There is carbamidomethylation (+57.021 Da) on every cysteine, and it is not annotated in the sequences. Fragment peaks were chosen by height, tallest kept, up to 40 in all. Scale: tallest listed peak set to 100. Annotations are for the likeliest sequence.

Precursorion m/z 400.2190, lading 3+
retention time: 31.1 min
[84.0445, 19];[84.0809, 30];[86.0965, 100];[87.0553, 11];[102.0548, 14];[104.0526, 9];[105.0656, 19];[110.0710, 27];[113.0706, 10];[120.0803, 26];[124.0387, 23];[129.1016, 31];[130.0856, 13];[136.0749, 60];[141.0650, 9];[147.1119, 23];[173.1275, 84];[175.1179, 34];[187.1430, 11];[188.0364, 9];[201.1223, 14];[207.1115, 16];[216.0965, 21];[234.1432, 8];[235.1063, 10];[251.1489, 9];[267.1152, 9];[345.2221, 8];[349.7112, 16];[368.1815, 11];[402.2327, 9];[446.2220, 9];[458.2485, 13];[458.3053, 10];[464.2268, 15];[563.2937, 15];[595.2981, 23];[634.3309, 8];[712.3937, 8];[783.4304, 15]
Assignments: 147.1119 -> y1, 712.3937 -> y6, 783.4304 -> y7, 201.1223 -> b2, 129.1016 -> y1-18, 130.0856 -> y1-17, 173.1275 -> a2, 84.0445 -> Imm-E-18, 84.0809 -> Imm-K-17, 86.0965 -> Imm-L/I, 102.0548 -> Imm-E, 110.0710 -> Imm-H
Matches:
1. SLSQASELHVK	good, 90%
Theoretical neutral mass: 1197.6354 Da; Share of listed intensity explained: 47%; Precursor neutral mass: 1197.635 Da; Order taken from the database: S1-L2, S3-Q4, S6-V10

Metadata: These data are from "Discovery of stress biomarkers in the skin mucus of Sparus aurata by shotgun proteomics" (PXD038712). Source species: Sparus aurata. Sample details: material: skin mucus; treatment: repeated net-handling. The protease used was trypsin. Instrument of acquisition: Q Exactive.